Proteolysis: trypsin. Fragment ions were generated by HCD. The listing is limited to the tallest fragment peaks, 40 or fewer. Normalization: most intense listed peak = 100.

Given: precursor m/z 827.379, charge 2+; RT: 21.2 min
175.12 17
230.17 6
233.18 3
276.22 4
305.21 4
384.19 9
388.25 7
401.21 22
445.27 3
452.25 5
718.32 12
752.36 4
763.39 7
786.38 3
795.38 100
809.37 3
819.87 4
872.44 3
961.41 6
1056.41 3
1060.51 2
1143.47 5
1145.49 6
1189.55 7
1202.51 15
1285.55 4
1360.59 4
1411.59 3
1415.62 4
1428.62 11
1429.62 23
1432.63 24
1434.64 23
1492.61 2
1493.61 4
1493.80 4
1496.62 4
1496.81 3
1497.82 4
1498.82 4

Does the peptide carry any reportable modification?
Yes, it is modified: a TMTpro tag on the N-terminus and oxidation on M1.

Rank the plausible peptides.
1. [+304.2071]-M[+15.9949]GPSGGEGMEPER: very strong, 99%

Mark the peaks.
{"175.12": "y1", "305.21": "intact tag", "384.19": "y3-NH3", "401.21": "y3", "445.27": "b2-CH4SO", "452.25": "b1", "718.32": "y6", "795.38": "precursor-CH4SO++", "872.44": "b7-CH4SO", "961.41": "y9", "1060.51": "b9-CH4SO", "1145.49": "y11", "1189.55": "b10-CH4SO", "1202.51": "y12"}

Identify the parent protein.
LIM and SH3 domain protein 1 (LASP1, Q14847, Homo sapiens), residues 131 to 143.

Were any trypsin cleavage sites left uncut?
None present.

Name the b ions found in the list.
b1.

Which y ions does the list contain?
y1, y3, y6, y9, y11 and y12.